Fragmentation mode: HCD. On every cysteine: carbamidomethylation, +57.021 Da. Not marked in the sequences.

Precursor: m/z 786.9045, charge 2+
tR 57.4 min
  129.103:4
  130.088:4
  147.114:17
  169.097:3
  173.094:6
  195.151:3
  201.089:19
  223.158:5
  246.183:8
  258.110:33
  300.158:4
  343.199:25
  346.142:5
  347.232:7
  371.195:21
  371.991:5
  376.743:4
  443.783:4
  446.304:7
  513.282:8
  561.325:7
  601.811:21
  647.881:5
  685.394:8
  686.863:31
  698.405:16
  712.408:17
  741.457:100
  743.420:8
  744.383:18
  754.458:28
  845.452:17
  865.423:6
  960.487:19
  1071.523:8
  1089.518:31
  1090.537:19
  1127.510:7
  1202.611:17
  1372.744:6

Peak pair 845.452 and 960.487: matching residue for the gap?
For a gap of 115.035, the match is aspartate (D), with residue mass 115.027.

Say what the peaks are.
129.103: y1-H2O | 130.088: y1-NH3 | 147.114: y1 | 173.094: a2 | 201.089: b2 | 246.183: y2 | 258.110: b3 | 300.158: internal EGL | 343.199: a4 | 347.232: y3 | 371.195: b4 | 446.304: y4 | 561.325: y5 | 601.811: y10^2 | 686.863: y12^2 | 845.452: y7 | 865.423: b8 | 960.487: y8 | 1071.523: y9-H2O | 1089.518: y9 | 1127.510: b10 | 1202.611: y10

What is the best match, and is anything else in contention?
{"AEGLIEDHFDVTVK": "confident, 99%"}

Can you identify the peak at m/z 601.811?
The peak at m/z 601.811 comes from y10^2, that is, the last 10 residues (IEDHFDVTVK), charge 2+.

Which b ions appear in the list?
b2, b3, b4, b8 and b10.